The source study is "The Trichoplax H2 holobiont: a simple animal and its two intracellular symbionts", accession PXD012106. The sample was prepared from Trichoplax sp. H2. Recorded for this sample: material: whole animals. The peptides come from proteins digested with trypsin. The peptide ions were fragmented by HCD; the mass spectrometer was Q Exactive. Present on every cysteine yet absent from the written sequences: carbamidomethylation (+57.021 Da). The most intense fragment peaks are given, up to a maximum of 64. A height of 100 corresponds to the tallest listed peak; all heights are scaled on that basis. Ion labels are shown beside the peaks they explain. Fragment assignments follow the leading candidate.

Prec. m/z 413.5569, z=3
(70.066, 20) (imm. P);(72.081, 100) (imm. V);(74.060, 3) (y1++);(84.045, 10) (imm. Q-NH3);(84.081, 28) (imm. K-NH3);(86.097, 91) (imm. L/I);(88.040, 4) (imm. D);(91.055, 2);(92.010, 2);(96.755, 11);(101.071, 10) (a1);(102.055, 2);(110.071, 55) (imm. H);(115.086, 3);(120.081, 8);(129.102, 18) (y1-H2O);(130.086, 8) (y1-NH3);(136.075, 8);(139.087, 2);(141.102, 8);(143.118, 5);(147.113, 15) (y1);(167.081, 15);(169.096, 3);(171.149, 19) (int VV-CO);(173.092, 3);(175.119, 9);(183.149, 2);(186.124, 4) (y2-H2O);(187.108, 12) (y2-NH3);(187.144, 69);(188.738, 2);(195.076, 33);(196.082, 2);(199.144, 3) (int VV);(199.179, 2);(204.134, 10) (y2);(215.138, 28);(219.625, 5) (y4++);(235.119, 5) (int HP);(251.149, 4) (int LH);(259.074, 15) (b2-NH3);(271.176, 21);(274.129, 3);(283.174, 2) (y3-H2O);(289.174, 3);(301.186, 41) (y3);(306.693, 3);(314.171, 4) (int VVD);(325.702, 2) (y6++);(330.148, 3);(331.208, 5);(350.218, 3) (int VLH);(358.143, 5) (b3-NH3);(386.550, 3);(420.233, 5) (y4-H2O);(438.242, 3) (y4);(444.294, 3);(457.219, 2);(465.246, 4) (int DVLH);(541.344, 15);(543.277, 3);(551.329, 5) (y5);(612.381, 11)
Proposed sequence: QM[Oxidation]VVDVLHPGK - 99%
Calculated mass: 1237.6489 Da
Precursor mass error: -0.0 ppm
Cleavages seen: 6 of 10
Protein match: 40S ribosomal protein S24 (TRIADDRAFT_63155, B3SDG9)
Protein positions: 23-33
Observed mass: 1237.649 Da
Residues the ladder does not order: Q1-D5